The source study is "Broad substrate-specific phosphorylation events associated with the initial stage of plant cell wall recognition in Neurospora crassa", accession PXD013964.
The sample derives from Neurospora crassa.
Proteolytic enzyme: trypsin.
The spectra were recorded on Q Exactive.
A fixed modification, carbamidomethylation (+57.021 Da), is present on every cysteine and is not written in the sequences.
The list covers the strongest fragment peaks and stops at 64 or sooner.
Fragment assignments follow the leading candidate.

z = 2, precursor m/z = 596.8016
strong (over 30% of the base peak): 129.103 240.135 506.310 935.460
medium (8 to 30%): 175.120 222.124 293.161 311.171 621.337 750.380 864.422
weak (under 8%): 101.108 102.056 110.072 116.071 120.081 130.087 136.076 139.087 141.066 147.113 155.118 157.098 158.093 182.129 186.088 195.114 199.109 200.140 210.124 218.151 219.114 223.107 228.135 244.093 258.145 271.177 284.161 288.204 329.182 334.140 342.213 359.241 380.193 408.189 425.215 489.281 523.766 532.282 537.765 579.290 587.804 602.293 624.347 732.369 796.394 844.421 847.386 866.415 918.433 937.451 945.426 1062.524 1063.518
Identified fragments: 175.120 is y1 | 288.204 is y2 | 359.241 is y3 | 506.310 is y4 | 621.337 is y5 | 311.171 is y5++ | 750.380 is y6 | 864.422 is y7 | 935.460 is y8 | 532.282 is y9++ | 258.145 is b2 | 329.182 is b3 | 158.093 is y1-NH3 | 271.177 is y2-NH3 | 342.213 is y3-NH3 | 489.281 is y4-NH3 | 732.369 is y6-H2O | 918.433 is y8-NH3 | 523.766 is y9-NH3++ | 240.135 is b2-H2O | 425.215 is b4-H2O | 102.056 is a1 | 186.088 is internal AN | 200.140 is internal KA | 219.114 is internal FA | 244.093 is internal NE | 334.140 is internal DFA | 101.108 is imm K | 120.081 is imm F
Proposed peptides:
1. EKANEDFAIR [99%]
Modifications: none; Calculated mass: 1191.5884 Da; Precursor error: +0.2 ppm; Intensity explained: 58%; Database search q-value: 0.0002; Observed mass: 1191.589 Da